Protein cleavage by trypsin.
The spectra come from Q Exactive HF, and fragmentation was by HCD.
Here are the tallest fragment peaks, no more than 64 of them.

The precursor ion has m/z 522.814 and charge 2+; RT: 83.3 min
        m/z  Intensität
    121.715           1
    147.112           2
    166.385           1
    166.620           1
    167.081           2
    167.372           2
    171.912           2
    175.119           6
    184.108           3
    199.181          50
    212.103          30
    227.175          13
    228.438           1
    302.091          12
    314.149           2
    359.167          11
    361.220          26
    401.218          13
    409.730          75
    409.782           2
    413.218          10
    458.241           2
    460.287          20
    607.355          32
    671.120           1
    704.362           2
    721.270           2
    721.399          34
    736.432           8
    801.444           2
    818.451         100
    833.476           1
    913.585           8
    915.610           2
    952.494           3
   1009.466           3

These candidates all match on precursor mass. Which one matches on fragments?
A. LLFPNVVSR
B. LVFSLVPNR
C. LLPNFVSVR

C: LLPNFVSVR. b and y ions matched to peaks: 6 for A, 1 for B and 8 for C.

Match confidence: high
Fragment assignments: y1 (175.119); PN-CO internal (184.108); a2 (199.181); PN internal (212.103); b2 (227.175); y3 (361.220); y7-NH3++ (401.218); y7++ (409.730); PNFV internal (458.241); y4 (460.287); y5 (607.355); y6 (721.399); y7 (818.451)